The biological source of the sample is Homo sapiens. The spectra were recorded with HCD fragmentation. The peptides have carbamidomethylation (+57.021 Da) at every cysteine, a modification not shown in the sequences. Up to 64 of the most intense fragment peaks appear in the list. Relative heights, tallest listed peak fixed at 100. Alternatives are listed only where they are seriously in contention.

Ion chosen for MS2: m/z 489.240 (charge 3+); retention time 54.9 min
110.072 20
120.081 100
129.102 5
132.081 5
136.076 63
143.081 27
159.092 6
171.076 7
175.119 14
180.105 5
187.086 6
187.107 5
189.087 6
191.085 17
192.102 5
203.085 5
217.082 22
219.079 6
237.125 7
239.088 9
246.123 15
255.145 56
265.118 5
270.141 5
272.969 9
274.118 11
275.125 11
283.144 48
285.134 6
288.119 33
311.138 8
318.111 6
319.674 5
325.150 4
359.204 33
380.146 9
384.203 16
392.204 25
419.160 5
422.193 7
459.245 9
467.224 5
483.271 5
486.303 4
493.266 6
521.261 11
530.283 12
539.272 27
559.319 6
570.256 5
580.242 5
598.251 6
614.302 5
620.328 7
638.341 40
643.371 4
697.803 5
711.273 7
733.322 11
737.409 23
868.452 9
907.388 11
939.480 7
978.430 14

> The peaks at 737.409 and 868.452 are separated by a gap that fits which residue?
Peak-to-peak difference 131.043; matches methionine (M), residue mass 131.040.

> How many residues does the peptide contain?
12 amino acid residues.

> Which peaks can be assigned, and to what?
120.081 = imm(F), 136.076 = imm(Y), 255.145 = y2, 283.144 = a2, 638.341 = y5, 288.119 = internal TDA, 539.272 = y4, 392.204 = y3, 737.409 = y6, 217.082 = internal TD, 110.072 = imm(H), 384.203 = internal VFH, 521.261 = y4-H2O, 275.125 = internal HH, 868.452 = y7, 380.146 = internal YTD, 311.138 = b2, 422.193 = internal FHH, 939.480 = y8, 711.273 = b6-H2O, 237.125 = internal YT-CO, 598.251 = b5, 285.134 = internal FH, 318.111 = internal DAM, 189.087 = internal TD-CO, 419.160 = internal TDAM, 580.242 = b5-H2O, 270.141 = y4^2, 265.118 = internal YT, 570.256 = a5, 483.271 = internal VVFH, 319.674 = y5^2, 203.085 = internal AM

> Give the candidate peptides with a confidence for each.
#1 FYTDAMVVFHHV (highly likely)

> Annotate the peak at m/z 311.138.
m/z 311.138 represents b2, namely the first 2 residues (FY), charge 1+.

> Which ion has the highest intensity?
m/z 120.081 is imm(F): the immonium ion of phenylalanine.